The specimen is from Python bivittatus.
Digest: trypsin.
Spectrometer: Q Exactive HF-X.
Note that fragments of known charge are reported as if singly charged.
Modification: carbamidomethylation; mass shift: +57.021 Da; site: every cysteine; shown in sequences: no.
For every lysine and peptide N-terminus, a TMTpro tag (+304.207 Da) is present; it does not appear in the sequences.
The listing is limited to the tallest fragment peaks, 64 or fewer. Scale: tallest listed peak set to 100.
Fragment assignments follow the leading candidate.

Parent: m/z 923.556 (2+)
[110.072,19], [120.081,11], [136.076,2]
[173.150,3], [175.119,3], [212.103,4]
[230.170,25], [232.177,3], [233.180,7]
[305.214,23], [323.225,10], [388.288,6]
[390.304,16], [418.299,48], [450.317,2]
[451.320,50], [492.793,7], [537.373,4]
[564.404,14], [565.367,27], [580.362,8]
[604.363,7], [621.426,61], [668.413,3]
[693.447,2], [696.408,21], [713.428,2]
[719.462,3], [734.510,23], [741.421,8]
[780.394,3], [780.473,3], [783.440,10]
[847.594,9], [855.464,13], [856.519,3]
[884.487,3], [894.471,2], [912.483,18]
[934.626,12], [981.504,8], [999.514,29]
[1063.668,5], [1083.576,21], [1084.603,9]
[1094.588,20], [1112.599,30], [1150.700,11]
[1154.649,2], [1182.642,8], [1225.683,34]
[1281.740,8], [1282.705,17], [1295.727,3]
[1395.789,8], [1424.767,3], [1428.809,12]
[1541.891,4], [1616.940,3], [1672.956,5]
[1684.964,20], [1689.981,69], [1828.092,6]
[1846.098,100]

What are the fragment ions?
ion	m/z
y_1 +K	451.320
y_2 +L	564.404
y_3 +G	621.426
y_4 +I	734.510
y_5 +L	847.594
y_6 +S	934.626
y_7 +E	1063.668
y_8 +S	1150.700
y_9 +M	1281.740
y_10 +F	1428.809
b_1 +L	418.299
b_2 +F	565.367
b_3 +M	696.408
b_4 +S	783.440
b_5 +E	912.483
b_6 +S	999.514
b_7 +L	1112.599
b_8 +I	1225.683
b_9 +G	1282.705
b_10 +L	1395.789
b_5-H2O	894.471
b_6-H2O	981.504
b_7-H2O	1094.588
a_1	390.304
a_2	537.373
a_3	668.413
a_5	884.487
a_7	1084.603
parent	1846.098
immonium F	120.081
intact tag	305.214

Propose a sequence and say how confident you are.
LFMSESLIGLK
Posterior probability: 0.99